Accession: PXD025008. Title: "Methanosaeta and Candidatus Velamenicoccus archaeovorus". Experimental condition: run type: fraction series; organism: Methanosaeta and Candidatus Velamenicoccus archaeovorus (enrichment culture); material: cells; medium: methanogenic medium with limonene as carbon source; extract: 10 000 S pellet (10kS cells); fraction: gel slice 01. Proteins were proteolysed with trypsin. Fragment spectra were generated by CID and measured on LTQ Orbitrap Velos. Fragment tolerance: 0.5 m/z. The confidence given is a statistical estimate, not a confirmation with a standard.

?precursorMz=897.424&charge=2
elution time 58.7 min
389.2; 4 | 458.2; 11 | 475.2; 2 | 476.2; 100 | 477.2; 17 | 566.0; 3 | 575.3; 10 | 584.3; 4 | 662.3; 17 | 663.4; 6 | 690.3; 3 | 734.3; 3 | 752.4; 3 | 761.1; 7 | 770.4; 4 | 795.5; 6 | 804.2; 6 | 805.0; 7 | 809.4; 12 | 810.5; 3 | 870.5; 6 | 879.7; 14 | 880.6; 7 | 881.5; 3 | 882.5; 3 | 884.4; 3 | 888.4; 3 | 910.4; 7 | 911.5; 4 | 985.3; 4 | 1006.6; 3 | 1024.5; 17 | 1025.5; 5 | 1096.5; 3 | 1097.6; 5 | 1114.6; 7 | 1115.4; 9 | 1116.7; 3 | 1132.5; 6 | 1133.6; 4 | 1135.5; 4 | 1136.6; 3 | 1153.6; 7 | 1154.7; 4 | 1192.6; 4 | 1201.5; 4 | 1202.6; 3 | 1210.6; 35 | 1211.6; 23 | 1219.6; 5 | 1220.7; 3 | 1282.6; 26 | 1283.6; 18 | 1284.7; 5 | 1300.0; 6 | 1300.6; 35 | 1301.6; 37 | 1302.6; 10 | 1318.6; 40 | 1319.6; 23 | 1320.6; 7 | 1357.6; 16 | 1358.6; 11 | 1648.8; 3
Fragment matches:
- 476.2: y4
- 575.3: y5 +V
- 662.3: y6 +S
- 809.4: y7 +F
- 910.4: y8 +T
- 1024.5: y9 +N
- 1153.6: y10 +E
- 1210.6: y11 +G
- 1357.6: y12 +F
- 761.1: y13^2+ +Y
- 584.3: b5
- 770.4: b7 +GE
- 884.4: b8 +N
- 985.3: b9 +T
- 1132.5: b10 +F
- 1219.6: b11 +S
- 1318.6: b12 +V
- 458.2: y4-H2O
- 1135.5: y10-H2O
- 1192.6: y11-H2O
- 752.4: b7-H2O
- 1114.6: b10-H2O
- 1115.4: b10-NH3
- 1201.5: b11-H2O
- 1300.6: b12-H2O
- 1301.6: b12-NH3
- 888.4: parent-H2O^2+
- 477.2: y4 isotope
- 663.4: y6 isotope
- 810.5: y7 isotope
- 911.5: y8 isotope
- 1025.5: y9 isotope
- 1133.6: b10 isotope
- 1154.7: y10 isotope
- 1211.6: y11 isotope
- 1220.7: b11 isotope
- 1302.6: b12-NH3 isotope
- 1319.6: b12 isotope
- 1358.6: y12 isotope
Ranking:
1) VSSYFGENTFSVPTMK (99%)
Elemental formula: C81H120N18O26S | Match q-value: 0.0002 | Order not fixed by the main ion series: V1-S3, P13-K16